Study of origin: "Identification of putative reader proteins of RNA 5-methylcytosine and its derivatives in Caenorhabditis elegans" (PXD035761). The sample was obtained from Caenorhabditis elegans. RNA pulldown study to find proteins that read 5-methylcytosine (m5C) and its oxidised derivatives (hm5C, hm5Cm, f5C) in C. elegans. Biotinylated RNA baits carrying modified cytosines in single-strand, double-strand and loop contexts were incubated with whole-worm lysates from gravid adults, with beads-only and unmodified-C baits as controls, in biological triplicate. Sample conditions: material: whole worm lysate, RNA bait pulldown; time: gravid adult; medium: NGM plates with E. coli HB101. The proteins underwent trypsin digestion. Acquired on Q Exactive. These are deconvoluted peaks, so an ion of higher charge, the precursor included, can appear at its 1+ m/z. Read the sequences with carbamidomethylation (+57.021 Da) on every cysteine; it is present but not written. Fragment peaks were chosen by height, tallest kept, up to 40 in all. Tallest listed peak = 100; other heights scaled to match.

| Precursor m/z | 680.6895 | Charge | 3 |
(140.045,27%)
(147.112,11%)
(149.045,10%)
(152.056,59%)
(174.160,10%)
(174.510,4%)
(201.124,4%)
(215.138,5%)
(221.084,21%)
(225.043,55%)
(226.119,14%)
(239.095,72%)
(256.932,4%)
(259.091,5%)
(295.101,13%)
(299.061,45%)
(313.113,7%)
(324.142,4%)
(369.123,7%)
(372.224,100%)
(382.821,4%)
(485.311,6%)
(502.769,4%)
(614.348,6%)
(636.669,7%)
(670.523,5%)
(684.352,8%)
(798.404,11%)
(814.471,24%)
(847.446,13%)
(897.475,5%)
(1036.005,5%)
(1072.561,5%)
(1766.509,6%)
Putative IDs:
1. IQEELANVAEESIEIPQK, 0.99
Formula: C88H146N22O33
Calculated mass: 2039.0423 Da
Precursor mass error: +2.2 ppm
Intensity explained: 30%
Bonds covered: 9 of 17
Protein's organism: Caenorhabditis elegans
Explained peaks:
147.112 → y(1)
372.224 → y(3)
485.311 → y(4)
614.348 → y(5)
684.352 → b(6)
798.404 → b(7)
814.471 → y(7)
897.475 → b(8)
1072.561 → y(9)